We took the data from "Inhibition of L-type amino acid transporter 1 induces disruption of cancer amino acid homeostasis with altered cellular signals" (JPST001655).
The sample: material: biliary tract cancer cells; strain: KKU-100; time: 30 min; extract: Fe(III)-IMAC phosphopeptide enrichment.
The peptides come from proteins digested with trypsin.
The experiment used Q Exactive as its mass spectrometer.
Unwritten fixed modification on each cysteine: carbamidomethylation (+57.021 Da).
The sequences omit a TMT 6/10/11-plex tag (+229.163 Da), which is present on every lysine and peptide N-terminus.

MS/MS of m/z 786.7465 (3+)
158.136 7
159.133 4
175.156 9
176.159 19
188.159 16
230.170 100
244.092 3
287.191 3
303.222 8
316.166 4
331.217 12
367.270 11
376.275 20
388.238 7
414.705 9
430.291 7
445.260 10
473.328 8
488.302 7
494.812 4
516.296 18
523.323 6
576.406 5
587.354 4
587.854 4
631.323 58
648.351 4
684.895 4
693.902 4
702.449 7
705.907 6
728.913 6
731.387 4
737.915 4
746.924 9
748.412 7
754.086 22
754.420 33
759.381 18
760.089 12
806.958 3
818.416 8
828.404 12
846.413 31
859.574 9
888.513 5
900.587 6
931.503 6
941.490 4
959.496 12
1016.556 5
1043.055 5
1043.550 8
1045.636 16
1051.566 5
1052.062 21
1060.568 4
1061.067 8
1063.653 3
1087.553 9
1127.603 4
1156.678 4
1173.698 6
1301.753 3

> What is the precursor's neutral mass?
2357.218 Da, calculated as (m/z − 1.00728) × 3.

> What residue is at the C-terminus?
Residue: lysine (K).

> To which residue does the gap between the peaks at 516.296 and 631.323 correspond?
Gap of 115.027 observed, consistent with residue mass 115.027 for aspartate (D).

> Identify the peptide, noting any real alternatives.
TGGADQSLQQGEGS(ph)KK [0.99]

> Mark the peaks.
376.275 y1
367.270 y2 2+
331.217 b1
388.238 b2
445.260 b3
516.296 b4
631.323 b5
759.381 b6
846.413 b7
959.496 b8
1087.553 b9
859.574 y4-H3PO4
430.291 y4-H3PO4 2+
494.812 y5-H3PO4 2+
1045.636 y6-H3PO4
523.323 y6-H3PO4 2+
1173.698 y7-H3PO4
587.354 y7-H3PO4 2+
1301.753 y8-H3PO4
828.404 b7-H2O
941.490 b8-H2O
303.222 a1
488.302 a4
731.387 a6
818.416 a7
931.503 a8
754.086 precursor-H3PO4 3+
244.092 internal-DQ
230.170 whole tag
587.854 y7-H3PO4 2+ 13C
754.420 precursor-H3PO4 3+ 13C

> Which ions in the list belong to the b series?
b1, b2, b3, b4, b5, b6, b7, b8 and b9.